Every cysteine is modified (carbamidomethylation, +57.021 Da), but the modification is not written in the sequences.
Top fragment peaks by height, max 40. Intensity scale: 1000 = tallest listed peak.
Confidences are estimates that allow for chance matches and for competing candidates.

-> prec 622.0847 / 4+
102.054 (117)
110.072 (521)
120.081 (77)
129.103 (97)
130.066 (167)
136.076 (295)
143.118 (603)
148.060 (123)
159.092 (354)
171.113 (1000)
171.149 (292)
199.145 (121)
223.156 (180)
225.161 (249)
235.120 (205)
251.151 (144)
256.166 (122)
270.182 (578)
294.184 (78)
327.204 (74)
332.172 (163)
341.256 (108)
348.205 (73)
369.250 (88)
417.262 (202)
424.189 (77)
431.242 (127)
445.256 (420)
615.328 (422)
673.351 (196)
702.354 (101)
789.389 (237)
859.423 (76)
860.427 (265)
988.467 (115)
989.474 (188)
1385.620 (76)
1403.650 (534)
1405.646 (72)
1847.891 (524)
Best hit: VAVVGLVPPHIPMWEASSPSHFK
How sure: very high
Close rivals: none close
Modifications: none
Theoretical neutral mass: 2484.2988 Da
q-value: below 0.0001
Protein: 5'-nucleotidase, C-terminal domain protein (Modular protein) (FUT82_02800, A0A0B7GW18)
Measured neutral mass: 2484.310 Da
What each peak is:
b2 171.113
a2 143.118
b3 270.182
y12 1403.650
y16 1847.891
immonium H 110.072
y5 615.328
internal PPHI 445.256
immonium W 159.092
internal VV-CO 171.149
y8 860.427
y7 789.389
internal PH 235.120
internal PPHIPM 673.351
y9 989.474
internal HI-CO 223.156
internal PPH 332.172
internal HI 251.151
y3 431.242
internal VVG 256.166
internal VV 199.145
immonium E 102.054
a4 341.256
y6 702.354
y1-H2O 129.103
b4 369.250
y2 294.184
immonium F 120.081
y12-H2O 1385.620
internal AVVG 327.204
internal PHI 348.205

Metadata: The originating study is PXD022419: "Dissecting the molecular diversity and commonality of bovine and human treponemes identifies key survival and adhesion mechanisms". Experimental condition: material: cell pellet. Proteolysis: trypsin. Data were collected on Q Exactive.